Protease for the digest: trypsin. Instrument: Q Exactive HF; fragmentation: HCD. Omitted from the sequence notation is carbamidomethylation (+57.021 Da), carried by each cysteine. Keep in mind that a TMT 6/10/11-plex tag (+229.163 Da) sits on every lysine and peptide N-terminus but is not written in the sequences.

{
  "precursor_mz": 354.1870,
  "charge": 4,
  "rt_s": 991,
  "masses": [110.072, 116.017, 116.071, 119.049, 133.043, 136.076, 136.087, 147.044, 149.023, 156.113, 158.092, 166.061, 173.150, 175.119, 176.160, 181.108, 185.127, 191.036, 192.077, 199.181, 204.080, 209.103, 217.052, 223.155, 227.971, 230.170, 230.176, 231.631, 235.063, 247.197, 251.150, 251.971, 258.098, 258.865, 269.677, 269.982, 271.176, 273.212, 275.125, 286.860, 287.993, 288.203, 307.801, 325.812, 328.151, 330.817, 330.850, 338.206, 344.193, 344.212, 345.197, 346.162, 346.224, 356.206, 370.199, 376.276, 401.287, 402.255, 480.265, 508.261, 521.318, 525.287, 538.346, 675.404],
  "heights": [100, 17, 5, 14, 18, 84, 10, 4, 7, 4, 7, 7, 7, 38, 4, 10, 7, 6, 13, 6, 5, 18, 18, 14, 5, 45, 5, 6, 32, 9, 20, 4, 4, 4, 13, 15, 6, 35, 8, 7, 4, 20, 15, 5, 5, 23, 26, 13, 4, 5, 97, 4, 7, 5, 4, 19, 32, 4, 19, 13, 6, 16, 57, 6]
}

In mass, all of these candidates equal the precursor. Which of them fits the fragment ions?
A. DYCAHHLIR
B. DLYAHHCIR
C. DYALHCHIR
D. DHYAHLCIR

DYCAHHLIR, candidate A.

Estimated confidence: very strong
Explained peaks:
ion	m/z
imm. H	110.07
imm. C(cam)	133.04
imm. Y	136.08
y1-NH3	158.09
y1	175.12
int(AH-CO)	181.11
int(AH)	209.10
int(HL-CO)	223.16
cleaved tag	230.17
int(HL)	251.15
y4^2	269.68
y2-NH3	271.18
int(HH)	275.13
y2	288.20
y5^2	338.21
b1	345.20
int(AHH)	346.16
y3	401.29
a2	480.27
b2	508.26
y4-NH3	521.32
y4	538.35
y5	675.40